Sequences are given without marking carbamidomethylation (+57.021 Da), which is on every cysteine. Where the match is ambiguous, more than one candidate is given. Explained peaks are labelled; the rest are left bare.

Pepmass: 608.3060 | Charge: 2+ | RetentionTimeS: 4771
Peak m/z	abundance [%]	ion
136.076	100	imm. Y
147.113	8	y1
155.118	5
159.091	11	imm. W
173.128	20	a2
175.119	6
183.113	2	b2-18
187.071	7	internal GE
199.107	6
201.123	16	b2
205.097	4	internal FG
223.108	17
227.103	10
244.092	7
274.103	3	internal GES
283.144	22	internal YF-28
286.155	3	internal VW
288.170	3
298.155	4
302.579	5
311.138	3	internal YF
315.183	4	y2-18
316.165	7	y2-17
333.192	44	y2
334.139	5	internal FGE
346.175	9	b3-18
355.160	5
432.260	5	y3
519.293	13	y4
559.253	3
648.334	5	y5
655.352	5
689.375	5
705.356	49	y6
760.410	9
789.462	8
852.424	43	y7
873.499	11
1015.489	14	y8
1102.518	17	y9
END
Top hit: LSYFGESVWK (prob. 99%)
Molecular formula: C59H82N12O16
Error: +0.2 ppm
Matched intensity: 79%
Bonds covered: 9 of 9
From protein: 4-alpha-glucanotransferase (KK1_018699, A0A151TAL8)
Organism: Cajanus cajan
Order not shown by the fragments: none

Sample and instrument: The sample was taken from Cajanus cajan. Conditions of this sample: material: leaf. The sample was digested using trypsin. The mass spectrometer used for acquisition was Q Exactive HF.